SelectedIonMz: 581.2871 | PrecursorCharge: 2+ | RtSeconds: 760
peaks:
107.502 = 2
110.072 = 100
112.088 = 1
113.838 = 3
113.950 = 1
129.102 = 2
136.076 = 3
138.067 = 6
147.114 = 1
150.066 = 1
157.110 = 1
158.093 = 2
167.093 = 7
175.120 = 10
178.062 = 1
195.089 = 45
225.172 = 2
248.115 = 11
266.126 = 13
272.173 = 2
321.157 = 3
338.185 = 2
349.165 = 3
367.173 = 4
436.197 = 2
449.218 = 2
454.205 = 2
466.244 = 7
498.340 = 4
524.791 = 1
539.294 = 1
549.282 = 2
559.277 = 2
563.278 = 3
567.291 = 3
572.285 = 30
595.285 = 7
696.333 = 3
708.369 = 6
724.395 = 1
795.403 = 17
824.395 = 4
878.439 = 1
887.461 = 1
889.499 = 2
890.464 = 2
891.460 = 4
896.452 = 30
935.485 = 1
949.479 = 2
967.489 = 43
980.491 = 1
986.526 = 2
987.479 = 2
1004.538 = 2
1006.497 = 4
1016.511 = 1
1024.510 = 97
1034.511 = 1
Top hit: HGATSIEQYR (confidence 99%)
Mods: none; Formula: C49H76N16O17; Monoisotopic mass: 1160.5574 Da; Precursor error: +1.9 ppm; Share of listed intensity explained: 90%; Cleavages seen: 9 of 9; Measured neutral mass: 1160.560 Da; Stretches of unproven order: none
Peaks accounted for: y1 175.120, y2 338.185, y3 466.244, y4 595.285, y5 708.369, y6 795.403, y7 896.452, y8 967.489, y9 1024.510, b2 195.089, b3 266.126, b4 367.173, b5 454.205, b6 567.291, b7 696.333, b8 824.395, y1-H2O 157.110, y1-NH3 158.093, y2-NH3 321.157, y3-NH3 449.218, y7-H2O 878.439, y8-H2O 949.479, y9-H2O 1006.497, b3-H2O 248.115, b4-H2O 349.165, b5-H2O 436.197, b6-H2O 549.282, a2 167.093, a6 539.294, parent-H2O^2 572.285, imm(H) 110.072, imm(R-NH3) 112.088, imm(Y) 136.076

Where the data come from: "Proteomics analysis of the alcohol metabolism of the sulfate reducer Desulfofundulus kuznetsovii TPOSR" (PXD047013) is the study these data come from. The analysed material came from Desulfofundulus sp. TPOSR. Sample conditions: strain: TPOSR (DSM 110707); genome: GCF_011393055.1; material: cells; treatment: lactate (20 mM) as electron donor; time: mid-exponential phase. The proteins were cleaved with trypsin. Instrument: Orbitrap Exploris 480; fragmentation: HCD.